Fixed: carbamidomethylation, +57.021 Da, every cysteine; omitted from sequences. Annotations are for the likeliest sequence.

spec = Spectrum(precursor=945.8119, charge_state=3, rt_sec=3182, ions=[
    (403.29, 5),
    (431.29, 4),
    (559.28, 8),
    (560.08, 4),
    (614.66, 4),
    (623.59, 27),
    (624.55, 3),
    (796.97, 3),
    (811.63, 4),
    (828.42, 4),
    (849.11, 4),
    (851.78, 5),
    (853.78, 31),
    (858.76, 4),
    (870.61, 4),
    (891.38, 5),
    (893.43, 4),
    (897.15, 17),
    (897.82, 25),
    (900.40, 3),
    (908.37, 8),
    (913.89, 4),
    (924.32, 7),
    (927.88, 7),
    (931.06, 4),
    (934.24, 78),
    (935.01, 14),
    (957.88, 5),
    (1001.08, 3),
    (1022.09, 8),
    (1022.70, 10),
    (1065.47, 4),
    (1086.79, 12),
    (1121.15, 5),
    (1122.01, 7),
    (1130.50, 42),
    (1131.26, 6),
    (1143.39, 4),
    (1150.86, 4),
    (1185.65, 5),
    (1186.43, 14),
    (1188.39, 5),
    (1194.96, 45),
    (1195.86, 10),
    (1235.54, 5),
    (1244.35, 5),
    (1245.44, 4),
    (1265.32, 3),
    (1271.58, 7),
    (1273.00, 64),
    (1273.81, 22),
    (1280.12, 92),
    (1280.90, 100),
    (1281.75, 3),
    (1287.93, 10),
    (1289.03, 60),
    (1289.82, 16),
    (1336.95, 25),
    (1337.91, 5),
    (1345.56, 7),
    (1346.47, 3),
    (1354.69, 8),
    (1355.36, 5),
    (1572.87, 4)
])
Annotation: b4-NH3 431.29, b5-H2O 559.28, b5-H2O M+1 560.08, y10²⁺ 623.59, a8 893.43, b23³⁺ or y23-H2O³⁺ 897.15, y17²⁺ 1022.70, b18²⁺ 1065.47, y18²⁺ 1086.79, y19²⁺ 1130.50, y20-NH3²⁺ 1186.43, y20²⁺ 1194.96, y21²⁺ 1244.35, y22²⁺ 1273.00, b22²⁺ 1289.03, y23²⁺ 1354.69
Sequence: QYGVESQEVLNQ[Deamidated]VDRLNRMISDLK (very weak); alternatively QYGVESQEVLNQVDRLN[Deamidated]RMISDLK (very weak); alternatively QYGVESQEVLN[Deamidated]QVDRLNRMISDLK (very weak); alternatively QYGVESQ[Deamidated]EVLNQVDRLNRMISDLK (very weak)
Protein match: Protein YukE (yukE, C0SP85) | Taxon: Bacillus subtilis

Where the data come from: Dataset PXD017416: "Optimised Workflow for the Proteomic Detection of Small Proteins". The specimen is from Bacillus subtilis subsp. subtilis str. 168. Conditions of this sample: strain: 168 trp+; material: cells (intracellular proteins); extract: Lys-C digest; method: LTQ Orbitrap Elite, CID. Fragmentation technique: CID. Fragments were measured at unit resolution, so match them within 0.5 m/z.